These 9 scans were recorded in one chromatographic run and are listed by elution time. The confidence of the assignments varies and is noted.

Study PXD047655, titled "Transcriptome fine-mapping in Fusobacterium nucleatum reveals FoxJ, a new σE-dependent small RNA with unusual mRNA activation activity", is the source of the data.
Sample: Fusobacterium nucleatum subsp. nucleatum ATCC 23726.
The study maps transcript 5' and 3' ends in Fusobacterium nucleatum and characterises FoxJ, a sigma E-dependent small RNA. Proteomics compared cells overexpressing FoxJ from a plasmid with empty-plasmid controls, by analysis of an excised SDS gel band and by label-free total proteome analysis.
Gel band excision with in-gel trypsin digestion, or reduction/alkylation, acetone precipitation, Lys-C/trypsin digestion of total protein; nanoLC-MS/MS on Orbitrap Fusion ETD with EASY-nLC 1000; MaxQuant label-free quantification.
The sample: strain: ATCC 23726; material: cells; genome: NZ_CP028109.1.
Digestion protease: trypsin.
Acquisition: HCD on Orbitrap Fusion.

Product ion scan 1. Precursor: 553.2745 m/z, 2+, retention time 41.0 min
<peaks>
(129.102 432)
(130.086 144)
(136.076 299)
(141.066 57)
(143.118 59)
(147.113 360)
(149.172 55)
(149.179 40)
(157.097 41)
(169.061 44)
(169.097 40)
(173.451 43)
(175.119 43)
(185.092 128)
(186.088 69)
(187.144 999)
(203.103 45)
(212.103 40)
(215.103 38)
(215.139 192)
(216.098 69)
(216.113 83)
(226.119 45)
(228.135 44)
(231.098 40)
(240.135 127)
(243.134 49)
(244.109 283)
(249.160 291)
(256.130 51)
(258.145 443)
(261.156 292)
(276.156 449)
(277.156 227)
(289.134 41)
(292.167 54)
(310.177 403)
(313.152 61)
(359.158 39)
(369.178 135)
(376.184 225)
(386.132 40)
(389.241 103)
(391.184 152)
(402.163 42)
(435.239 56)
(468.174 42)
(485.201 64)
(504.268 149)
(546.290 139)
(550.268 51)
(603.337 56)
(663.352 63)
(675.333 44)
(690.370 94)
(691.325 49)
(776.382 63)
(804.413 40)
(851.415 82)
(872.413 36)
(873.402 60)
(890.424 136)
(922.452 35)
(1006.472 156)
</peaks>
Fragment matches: 276.156 y2 | 258.145 y2-18 | 129.102 y1-18 | 147.113 y1 | 1006.472 y9 | 391.184 y3 | 504.268 y4 | 130.086 y1-17 | 690.370 y6 | 485.201 b5-18 | 603.337 y5 | 804.413 y7 | 215.103 b2
Sequence: VN(deam)SNSVIDEK, probability 99%
PTMs: deamidation on N2 | Mass error: +4.1 ppm | Share of listed intensity explained: 31% | Protein: Peptidase S8/S53 domain-containing protein (HMPREF0397_0100, D5RA65) | Position in protein: 531-540

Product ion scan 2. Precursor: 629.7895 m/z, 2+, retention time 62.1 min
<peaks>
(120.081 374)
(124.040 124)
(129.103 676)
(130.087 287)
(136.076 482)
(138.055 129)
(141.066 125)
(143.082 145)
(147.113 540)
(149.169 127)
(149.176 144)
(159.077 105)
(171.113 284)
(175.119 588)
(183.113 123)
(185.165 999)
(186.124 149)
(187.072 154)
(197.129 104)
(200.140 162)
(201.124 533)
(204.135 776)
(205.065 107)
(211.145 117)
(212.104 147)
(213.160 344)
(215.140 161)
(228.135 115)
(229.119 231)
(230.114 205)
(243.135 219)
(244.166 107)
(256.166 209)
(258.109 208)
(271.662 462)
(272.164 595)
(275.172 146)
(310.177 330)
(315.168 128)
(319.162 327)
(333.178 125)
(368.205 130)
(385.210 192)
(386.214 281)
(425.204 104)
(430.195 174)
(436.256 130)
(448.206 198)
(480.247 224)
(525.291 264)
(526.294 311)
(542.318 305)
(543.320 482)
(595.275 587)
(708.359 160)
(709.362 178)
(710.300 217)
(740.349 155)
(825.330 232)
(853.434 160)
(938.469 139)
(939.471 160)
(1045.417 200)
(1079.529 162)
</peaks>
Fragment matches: 129.103 y1-18 | 147.113 y1 | 136.076 Y immonium | 310.177 y2 | 130.087 y1-17 | 258.109 b3 | 230.114 a3 | 853.434 y7 | 740.349 y6 | 187.072 b2 | 159.077 a2 | 425.204 y3
Sequence: ADAM(ox)LSDIDYK via the M+1 peak, probability 95%
PTMs: oxidation on M4 | Share of listed intensity explained: 21% | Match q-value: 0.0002 | Protein: DJ-1 family protein (HMPREF0397_0950, D5RCL5) | Position in protein: 51-61

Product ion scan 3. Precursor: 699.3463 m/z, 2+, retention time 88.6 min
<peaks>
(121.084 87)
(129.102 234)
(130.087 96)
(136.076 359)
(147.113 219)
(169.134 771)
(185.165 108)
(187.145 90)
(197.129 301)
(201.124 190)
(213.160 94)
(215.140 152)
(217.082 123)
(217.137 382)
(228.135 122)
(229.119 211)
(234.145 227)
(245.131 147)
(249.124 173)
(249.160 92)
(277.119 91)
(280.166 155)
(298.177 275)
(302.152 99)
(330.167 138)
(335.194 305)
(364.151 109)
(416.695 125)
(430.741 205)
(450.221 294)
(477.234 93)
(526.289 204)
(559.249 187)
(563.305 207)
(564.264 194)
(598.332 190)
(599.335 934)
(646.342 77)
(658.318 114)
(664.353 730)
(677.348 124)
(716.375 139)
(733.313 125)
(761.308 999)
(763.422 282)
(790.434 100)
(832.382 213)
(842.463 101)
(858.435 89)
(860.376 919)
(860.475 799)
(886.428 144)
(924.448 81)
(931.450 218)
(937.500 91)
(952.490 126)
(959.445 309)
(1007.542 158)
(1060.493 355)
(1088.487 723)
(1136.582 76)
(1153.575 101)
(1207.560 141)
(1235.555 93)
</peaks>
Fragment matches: 217.137 a2 | 129.102 y1-18 | 234.145 y2 | 147.113 y1 | 564.264 y5 | 245.131 b2 | 677.348 y6 | 1153.575 y10 | 790.434 y7 | 130.087 y1-17 | 477.234 y4 | 937.500 y8
Sequence: LMSEFLLSQDSK, probability 90%
PTMs: none | Mass error: -9.1 ppm | Share of listed intensity explained: 13% | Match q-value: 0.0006 | Protein: Signal recognition particle receptor FtsY (ftsY, D5RCM6) | Position in protein: 113-124

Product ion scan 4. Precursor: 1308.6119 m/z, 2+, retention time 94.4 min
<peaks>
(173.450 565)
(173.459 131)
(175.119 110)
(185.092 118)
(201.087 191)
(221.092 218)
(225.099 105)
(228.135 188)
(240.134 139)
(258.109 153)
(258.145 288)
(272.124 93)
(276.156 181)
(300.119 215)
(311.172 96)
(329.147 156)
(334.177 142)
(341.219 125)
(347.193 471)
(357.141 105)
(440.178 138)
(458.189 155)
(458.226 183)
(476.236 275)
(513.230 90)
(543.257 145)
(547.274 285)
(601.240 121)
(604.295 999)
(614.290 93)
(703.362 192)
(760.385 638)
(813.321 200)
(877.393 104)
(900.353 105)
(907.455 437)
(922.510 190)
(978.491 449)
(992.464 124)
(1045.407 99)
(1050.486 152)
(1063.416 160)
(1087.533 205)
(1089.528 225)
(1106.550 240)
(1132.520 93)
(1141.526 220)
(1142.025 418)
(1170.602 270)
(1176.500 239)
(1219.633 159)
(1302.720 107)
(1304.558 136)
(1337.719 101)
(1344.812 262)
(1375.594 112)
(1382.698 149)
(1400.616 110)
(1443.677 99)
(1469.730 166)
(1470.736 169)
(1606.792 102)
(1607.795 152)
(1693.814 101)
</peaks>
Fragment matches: 604.295 y6 | 760.385 y8 | 347.193 y3 | 978.491 y10 | 907.455 y9 | 1142.025 y22(2+) iso1 | 258.145 y2-18 | 547.274 y5 | 476.236 y4 | 1106.550 y11 | 1089.528 y11-17 | 1141.526 y22(2+) | 221.092 b2 | 300.119 internal PSN(deam) | 703.362 y7 | 201.087 internal AE | 228.135 internal VGA | 458.226 y4-18 | 276.156 y2 | 1470.736 y14 iso1 | 1469.730 y14 | 1219.633 y12 | 329.147 internal GAEA | 458.189 internal PSN(deam)GT | 258.109 internal GAE | 1607.795 y15 iso1 | 1382.698 y13 | 334.177 b3 | 185.092 internal PS | 357.141 internal PSN(deam)G | 225.099 internal SH | 1606.792 y15 | 1693.814 y16 | 272.124 internal AEA | 1132.520 y22-18(2+)
Sequence: YGIPSN(deam)GTMSHSYIQAFGVGAEAEK via the M+1 peak, probability 85%
PTMs: deamidation on N6 | Share of listed intensity explained: 65% | Protein: Nicotinate phosphoribosyltransferase (pncB, D5RBZ8) | Position in protein: 197-221

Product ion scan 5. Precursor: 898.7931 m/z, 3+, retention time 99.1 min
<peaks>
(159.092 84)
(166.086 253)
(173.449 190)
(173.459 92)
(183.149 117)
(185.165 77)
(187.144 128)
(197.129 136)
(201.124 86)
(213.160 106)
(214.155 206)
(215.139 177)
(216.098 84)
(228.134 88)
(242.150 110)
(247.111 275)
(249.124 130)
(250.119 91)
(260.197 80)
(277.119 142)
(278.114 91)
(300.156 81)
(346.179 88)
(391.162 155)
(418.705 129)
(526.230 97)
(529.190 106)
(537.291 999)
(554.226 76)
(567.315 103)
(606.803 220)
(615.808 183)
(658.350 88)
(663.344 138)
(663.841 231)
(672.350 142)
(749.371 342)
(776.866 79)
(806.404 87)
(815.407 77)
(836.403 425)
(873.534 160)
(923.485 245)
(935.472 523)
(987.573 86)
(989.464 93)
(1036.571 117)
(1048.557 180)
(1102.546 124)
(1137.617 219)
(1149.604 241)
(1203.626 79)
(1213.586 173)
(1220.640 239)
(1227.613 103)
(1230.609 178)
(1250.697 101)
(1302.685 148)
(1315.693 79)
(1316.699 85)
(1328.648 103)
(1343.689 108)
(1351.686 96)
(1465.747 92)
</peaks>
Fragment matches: 537.291 y4 | 935.472 y8 | 836.403 y7 | 749.371 y6 | 1149.604 y10 | 1220.640 y11 | 663.841 b13-17(2+) | 606.803 b12-18(2+) | 214.155 a2 | 615.808 b12(2+) | 1048.557 y9 | 1230.609 b12 | 215.139 internal TI | 1213.586 b12-17 | 672.350 b13(2+) | 663.344 b13-18(2+) | 197.129 internal TI-18 | 418.705 y7(2+) | 187.144 internal TI-28 | 242.150 b2 | 1343.689 b13 | 213.160 internal IV | 1351.686 y12 | 228.134 internal NL | 1316.699 a13 iso1 | 1315.693 a13 | 1203.626 y11-17 | 815.407 b16-17(2+) | 185.165 internal IV-28
Sequence: QLGMTRPAFGGNLMATIVSPDHRPQ, probability 90%
PTMs: none | Mass error: +1.7 ppm | Share of listed intensity explained: 58% | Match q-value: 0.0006 | Protein: Electron transfer flavoprotein FAD-binding domain protein (etfA, D5RDU7) | Position in protein: 191-215

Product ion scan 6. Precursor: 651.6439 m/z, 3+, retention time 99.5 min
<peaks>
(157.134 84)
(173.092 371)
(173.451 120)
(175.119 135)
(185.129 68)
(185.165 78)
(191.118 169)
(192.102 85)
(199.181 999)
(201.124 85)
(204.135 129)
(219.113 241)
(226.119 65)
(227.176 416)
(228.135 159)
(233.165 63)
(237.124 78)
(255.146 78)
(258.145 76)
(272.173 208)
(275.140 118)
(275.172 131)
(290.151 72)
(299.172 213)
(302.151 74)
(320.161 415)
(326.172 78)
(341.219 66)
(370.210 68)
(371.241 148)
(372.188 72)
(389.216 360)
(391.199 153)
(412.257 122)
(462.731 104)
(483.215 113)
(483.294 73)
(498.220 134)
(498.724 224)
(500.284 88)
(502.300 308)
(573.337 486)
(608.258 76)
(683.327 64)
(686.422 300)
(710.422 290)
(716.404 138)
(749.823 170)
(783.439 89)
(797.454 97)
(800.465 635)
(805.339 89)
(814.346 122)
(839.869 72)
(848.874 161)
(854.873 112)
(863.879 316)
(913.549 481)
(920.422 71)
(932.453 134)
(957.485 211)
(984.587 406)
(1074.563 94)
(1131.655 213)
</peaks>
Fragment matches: 199.181 a2 | 227.176 b2 | 863.879 y15(2+) | 710.422 y6 | 957.485 y8 | 272.173 y2 | 749.823 y13(2+) | 371.241 y3 | 175.119 y1 | 814.346 y14(2+) | 854.873 y15-18(2+) | 797.454 y7 | 805.339 y14-18(2+) | 500.284 y4 | 255.146 y2-17 | 326.172 internal EVP | 258.145 internal SGL | 920.422 y16(2+)
Sequence: LIVESGLMDC(cam)SPIEVPR + a calcium ion in place of two protons (+37.947 Da) (site open), probability 90%
Protein: Glutaconate CoA-transferase subunit B (gctB, D5RC24) | Position in protein: 52-68

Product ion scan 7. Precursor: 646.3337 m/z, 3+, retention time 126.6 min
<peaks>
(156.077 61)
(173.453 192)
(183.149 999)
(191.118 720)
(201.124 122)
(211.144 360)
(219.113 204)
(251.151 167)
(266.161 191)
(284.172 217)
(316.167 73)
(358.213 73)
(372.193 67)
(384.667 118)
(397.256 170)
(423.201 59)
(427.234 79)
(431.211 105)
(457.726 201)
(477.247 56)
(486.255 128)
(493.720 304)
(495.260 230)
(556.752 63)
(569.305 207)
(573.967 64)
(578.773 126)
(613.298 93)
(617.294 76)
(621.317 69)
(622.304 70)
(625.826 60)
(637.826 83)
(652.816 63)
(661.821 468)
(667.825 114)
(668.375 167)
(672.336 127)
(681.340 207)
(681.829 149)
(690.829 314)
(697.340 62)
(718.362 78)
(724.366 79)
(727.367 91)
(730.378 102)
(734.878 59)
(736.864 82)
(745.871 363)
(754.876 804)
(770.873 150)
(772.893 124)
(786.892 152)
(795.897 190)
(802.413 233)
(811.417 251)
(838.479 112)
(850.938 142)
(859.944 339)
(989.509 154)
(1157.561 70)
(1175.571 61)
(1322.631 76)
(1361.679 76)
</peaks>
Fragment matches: 183.149 internal PI-28 | 754.876 y14(2+) | 191.118 a2 | 745.871 y14-18(2+) | 211.144 internal PI | 859.944 y16(2+) | 811.417 y15(2+) | 802.413 y15-18(2+) | 495.260 y4-17 | 284.172 y2 | 569.305 y5 | 681.340 y13(2+) | 219.113 b2 | 266.161 y2-18 | 397.256 y3 | 668.375 y6 | 251.151 internal LH | 850.938 y16-18(2+) | 672.336 y13-18(2+) | 838.479 y8 | 637.826 y12(2+) | 1361.679 y13 | 316.167 b3 | 358.213 internal PIF | 1157.561 y11-18 | 1175.571 y11 | 423.201 internal GDLH
Sequence: FAPIFSVADLGIVGDLHK, carrying a calcium ion in place of two protons (+37.947 Da) at an undetermined site, probability 90%
Protein: Electron transfer flavoprotein FAD-binding domain protein (etfA, D5RDU7) | Position in protein: 358-375

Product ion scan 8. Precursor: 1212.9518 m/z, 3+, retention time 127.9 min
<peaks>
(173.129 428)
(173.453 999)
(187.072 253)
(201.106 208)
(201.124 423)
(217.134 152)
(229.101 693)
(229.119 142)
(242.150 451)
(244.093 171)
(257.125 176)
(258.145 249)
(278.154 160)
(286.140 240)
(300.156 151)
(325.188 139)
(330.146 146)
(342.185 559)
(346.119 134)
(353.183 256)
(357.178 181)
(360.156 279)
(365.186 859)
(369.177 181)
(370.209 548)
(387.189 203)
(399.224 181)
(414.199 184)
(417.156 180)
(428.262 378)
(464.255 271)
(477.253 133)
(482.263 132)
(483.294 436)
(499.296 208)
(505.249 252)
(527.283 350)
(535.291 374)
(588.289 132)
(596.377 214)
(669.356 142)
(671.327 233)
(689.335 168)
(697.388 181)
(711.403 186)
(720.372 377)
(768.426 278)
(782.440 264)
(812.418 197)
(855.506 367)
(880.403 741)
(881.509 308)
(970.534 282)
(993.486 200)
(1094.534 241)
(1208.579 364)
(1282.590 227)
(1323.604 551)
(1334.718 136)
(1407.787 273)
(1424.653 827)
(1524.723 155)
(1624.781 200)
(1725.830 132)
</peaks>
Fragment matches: 365.186 y3 | 1424.653 y13 | 880.403 y8 | 229.101 internal PM | 342.185 internal IPM | 1323.604 y12 | 370.209 b3 | 242.150 b2 | 483.294 b4 | 173.129 internal TV-28 | 201.124 internal TV | 720.372 y7 | 535.291 y5 | 1208.579 y11 | 881.509 b8 | 1407.787 b13 | 464.255 y4 | 782.440 b7 | 353.183 b3-17 | 187.072 internal DA | 505.249 internal PMIY | 258.145 internal AVS | 1094.534 y10 | 286.140 internal DAV | 596.377 b5 | 201.106 internal PM-28 | 1624.781 y15 | 993.486 y9 | 711.403 b6 | 414.199 internal GIEN | 399.224 internal IDAV | 357.178 internal IEN | 417.156 internal C(cam)GQA | 257.125 internal QQ | 244.093 internal EN | 278.154 y2 | 300.156 internal IDA | 229.119 internal ID | 325.188 internal NIP | 346.119 internal C(cam)GQ | 1725.830 y16
Sequence: LQQLIDAVGIENIPMIYTTVTN(deam)NTIC(cam)GQAVSMK, probability 95%
PTMs: deamidation on N22 and carbamidomethylation on C26 | Mass error: +2.4 ppm | Share of listed intensity explained: 70% | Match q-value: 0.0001 | Protein: Beta-eliminating lyase (tnaA, D5RF17) | Position in protein: 226-258

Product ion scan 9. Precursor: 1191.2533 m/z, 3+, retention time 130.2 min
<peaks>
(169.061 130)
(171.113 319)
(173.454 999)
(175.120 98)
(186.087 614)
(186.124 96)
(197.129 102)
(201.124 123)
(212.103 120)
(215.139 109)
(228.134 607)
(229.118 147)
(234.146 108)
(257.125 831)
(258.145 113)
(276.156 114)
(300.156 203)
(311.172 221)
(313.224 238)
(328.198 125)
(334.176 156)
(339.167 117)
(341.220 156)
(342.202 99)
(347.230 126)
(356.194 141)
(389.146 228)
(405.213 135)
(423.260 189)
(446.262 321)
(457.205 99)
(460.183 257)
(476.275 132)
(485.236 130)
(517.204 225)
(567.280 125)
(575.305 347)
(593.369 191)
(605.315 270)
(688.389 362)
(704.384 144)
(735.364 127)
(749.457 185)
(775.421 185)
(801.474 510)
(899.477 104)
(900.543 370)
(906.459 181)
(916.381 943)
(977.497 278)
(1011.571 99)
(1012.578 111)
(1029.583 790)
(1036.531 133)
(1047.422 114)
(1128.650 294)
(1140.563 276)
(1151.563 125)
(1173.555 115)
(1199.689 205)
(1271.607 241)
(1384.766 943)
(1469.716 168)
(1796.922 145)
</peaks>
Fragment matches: 977.497 y9 | 1140.563 y10 | 605.315 y5 | 1271.607 y11 | 775.421 y7 | 906.459 y8 | 704.384 y6 | 476.275 y4 | 347.230 y3 | 234.146 y2
Sequence: M(ox)AKIGIMGIPIPKEYGGAGGDN(deam)LMYAMAVEELSK, probability 45% / MAKIGIM(ox)GIPIPKEYGGAGGDNLMYAMAVEELSK via the M+1 peak, probability 30% / M(ox)AKIGIMGIPIPKEYGGAGGDNLMYAMAVEELSK via the M+1 peak, probability 10%